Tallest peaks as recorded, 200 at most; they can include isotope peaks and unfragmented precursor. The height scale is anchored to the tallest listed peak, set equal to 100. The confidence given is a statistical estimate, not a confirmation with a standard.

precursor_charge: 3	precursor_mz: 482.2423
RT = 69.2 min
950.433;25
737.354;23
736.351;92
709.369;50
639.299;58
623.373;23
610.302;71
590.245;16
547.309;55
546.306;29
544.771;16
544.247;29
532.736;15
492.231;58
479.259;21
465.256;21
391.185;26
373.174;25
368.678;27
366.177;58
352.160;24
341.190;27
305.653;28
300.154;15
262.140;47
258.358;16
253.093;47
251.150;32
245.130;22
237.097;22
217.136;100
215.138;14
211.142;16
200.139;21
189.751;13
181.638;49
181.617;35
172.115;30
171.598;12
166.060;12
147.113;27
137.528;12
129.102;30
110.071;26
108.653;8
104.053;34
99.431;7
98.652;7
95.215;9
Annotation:
immonium M	104.053
immonium H	110.071
y1-H2O	129.102
y1	147.113
a2	217.136
b2	245.130
int LH	251.150
int HD	253.093
y2	262.140
b5²⁺	305.653
int HDV	352.160
int LHD	366.177
y6²⁺	368.678
y3-H2O	373.174
y3	391.185
int ILHD	479.259
y4	492.231
y9²⁺	544.247
int PFTED	590.245
b5	610.302
y5	639.299
b6	709.369
y6	736.351
y6+i	737.354
y8	950.433
Peptide: MILHDVPFTEDK (99%)
Modified residues: none
Chemical formula: C65H101N15O20S
Explained intensity: 67%
Bond coverage: 10 of 11
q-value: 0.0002
Cleavage: one end was not made by the enzyme
Residues whose order the peaks leave open: M1-I2

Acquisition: The sample was taken from Arabidopsis thaliana. Conditions of this sample: genotype: DCS2 overexpression (YFP tag); treatment: immunoprecipitation bait DCS2 (YFP tag). Protease for the digest: trypsin. The fragmentation method was HCD, and the measurements were made on Orbitrap Fusion.